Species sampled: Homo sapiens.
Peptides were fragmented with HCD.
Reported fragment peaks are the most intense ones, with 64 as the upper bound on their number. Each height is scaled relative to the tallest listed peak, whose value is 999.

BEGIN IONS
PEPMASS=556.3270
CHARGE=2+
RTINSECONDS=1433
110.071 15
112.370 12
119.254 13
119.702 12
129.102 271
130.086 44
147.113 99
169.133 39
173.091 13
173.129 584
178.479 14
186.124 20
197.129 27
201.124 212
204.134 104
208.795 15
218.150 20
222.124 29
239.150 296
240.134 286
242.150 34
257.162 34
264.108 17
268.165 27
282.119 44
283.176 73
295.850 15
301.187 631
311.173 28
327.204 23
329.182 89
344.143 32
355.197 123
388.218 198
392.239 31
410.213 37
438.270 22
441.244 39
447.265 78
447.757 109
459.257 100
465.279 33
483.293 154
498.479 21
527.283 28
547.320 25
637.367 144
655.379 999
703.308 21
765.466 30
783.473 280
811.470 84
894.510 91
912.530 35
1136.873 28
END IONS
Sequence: SLQKPVASPGK, 99%
PTMs: none; Elemental formula: C49H86N14O15; Theoretical neutral mass: 1110.6397 Da; Share of listed intensity explained: 79%; Protein's organism: Homo sapiens; Order taken from the database: S1-L2, P5-V6
Peak labels: y1 +K (147.113); y2 +G (204.134); y3 +P (301.187); y4 +S (388.218); y5 +A (459.257); y7 +PV (655.379); y8 +K (783.473); y8^2 (392.239); b2 +SL (201.124); b3 +Q (329.182); b6^2 +KPV (327.204); b8 +AS (811.470); y1-18 (129.102); y1-17 (130.086); y2-18 (186.124); y3-18 (283.176); y5-18 (441.244); y7-18 (637.367); y8-18 (765.466); y9-17 (894.510); y9-18^2 (447.265); y9-17^2 (447.757); b3-18 (311.173); a2 (173.129); precursor-18^2 (547.320); int PV-28 (169.133); int PV (197.129); int LQ (242.150); int QK (257.162); int PVA (268.165); int PVAS (355.197)